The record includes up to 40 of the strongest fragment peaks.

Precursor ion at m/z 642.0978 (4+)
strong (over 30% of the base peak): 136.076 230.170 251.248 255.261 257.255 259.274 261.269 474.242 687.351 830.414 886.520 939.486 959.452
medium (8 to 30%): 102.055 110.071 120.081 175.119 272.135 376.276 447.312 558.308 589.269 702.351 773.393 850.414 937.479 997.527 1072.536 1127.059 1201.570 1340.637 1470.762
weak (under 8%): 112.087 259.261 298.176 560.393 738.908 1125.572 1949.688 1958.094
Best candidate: [+229.1629]-K[+229.1629]YETDIRELEGALDNANR, confident
Modified residues: a TMT 6/10/11-plex tag on the N-terminus and a TMT 6/10/11-plex tag on K1 | Molecular formula: C104[13C]8H183N29[15N]2O37 | Calculated mass: 2564.3600 Da | Explained intensity: 35% | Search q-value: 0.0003 | Observed mass: 2564.362 Da | Residues whose order the peaks leave open: K1-D5, I6-R7, N15-N17
Fragment assignments: imm E at 102.055, imm R-NH3 at 112.087, imm Y at 136.076, y_1 at 175.119, cleaved tag at 230.170, y_2-NH3 at 272.135, y_4 at 474.242, y_5 at 589.269, y_6 at 702.351, b_8-NH3++ at 738.908, y_7 at 773.393, y_8 at 830.414, y_9 at 959.452, y_10 at 1072.536, y_11 at 1201.570, y_13 at 1470.762

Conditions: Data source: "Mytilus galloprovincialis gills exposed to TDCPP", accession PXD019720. Sample origin: Mytilus galloprovincialis. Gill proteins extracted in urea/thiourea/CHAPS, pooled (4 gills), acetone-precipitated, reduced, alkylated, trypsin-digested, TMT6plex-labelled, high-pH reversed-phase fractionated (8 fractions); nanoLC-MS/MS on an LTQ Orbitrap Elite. Experimental condition: run type: fraction series; material: gills; mixed conditions: control, solvent control (acetone) and TDCPP 10 µg/L at 7 and 28 days; extract: high pH reversed-phase peptide fraction; fraction: fraction 4. Protease used: trypsin. Data acquired on LTQ Orbitrap Elite.